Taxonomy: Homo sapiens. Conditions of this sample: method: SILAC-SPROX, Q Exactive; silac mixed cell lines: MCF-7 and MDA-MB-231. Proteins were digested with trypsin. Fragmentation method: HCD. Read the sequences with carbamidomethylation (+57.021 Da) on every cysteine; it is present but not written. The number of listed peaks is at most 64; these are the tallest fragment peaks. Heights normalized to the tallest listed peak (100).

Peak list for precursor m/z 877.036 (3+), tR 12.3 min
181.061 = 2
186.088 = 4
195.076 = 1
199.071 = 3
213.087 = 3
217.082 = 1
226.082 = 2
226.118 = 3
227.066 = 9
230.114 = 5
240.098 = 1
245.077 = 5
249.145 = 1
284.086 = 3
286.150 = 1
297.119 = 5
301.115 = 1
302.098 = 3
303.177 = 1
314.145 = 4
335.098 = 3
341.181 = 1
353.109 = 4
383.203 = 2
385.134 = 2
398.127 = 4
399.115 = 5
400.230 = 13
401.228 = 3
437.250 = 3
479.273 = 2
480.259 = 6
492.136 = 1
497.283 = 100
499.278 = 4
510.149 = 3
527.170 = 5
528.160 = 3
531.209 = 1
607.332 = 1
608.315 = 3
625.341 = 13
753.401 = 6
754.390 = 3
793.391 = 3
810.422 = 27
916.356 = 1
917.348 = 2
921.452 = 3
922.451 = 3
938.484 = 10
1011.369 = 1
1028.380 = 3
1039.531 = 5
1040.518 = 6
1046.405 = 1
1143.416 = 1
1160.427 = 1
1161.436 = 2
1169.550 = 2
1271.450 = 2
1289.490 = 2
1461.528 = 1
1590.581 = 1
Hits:
* EDGNEEDKEN[+0.9840]QGDETQGQQPPQR, 0.60
* EDGNEEDKENQ[+0.9840]GDETQGQQPPQR, 0.35
From protein: Y-box-binding protein 1 (YBX1, P67809)
Fragment ions, assuming the first:
y2+	303.177
y3+	400.230
y4+	497.283
y4++	249.145
y5+	625.341
y6+	753.401
y7+	810.422
y8+	938.484
y9+	1039.531
b2+	245.077
b3+	302.098
b8+	917.348
b11+	1289.490
b13+	1461.528
b14+	1590.581
y2-NH3+	286.150
y3-NH3+	383.203
y4-H2O+	479.273
y4-NH3+	480.259
y5-NH3+	608.315
y7-NH3+	793.391
y8-NH3+	921.452
b2-H2O+	227.066
b3-H2O+	284.086
b4-H2O+	398.127
b4-NH3+	399.115
b5-H2O+	527.170
b5-NH3+	528.160
b9-H2O+	1028.380
b10-H2O+	1143.416
a2+	217.082
internal QG	186.088
internal QP	226.118
internal TQ	230.114
internal GNE	301.115
internal QGQ	314.145
y8-NH3+ isotope	922.451